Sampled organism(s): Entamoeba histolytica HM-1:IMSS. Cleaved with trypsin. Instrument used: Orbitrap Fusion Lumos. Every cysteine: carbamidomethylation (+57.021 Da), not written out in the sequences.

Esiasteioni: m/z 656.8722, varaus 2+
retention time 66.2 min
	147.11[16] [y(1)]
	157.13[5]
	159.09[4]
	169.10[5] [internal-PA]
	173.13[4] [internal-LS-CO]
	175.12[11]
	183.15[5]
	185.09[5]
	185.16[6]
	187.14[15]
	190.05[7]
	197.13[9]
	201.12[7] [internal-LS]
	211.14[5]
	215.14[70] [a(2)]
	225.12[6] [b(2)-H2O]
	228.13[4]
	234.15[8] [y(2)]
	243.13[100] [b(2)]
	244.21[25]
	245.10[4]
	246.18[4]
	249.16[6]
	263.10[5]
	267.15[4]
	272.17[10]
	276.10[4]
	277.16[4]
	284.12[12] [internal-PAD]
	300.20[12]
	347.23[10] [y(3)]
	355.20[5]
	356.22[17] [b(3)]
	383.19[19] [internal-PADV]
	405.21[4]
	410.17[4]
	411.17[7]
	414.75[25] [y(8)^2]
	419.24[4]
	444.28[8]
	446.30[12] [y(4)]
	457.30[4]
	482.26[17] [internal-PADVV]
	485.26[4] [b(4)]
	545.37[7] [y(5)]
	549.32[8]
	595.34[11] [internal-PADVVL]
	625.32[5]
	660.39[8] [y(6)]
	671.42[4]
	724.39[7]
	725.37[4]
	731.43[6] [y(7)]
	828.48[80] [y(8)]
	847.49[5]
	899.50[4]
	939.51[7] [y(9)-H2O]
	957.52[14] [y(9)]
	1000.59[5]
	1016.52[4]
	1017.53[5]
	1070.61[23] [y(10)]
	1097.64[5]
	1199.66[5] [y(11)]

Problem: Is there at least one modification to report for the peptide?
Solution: The answer is no.

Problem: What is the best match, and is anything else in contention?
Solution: IELEPADVVLSK - 99%

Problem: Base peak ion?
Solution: m/z 243.13 represents b(2), namely the first 2 residues (IE), charge 1+.

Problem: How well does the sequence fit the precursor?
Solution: The computed m/z is 656.8716; the error is therefore +1.0 ppm.

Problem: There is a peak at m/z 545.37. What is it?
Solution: m/z 545.37 is assigned as y(5), that is, the last 5 residues (VVLSK), charge 1+.

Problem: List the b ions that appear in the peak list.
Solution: b2, b3 and b4.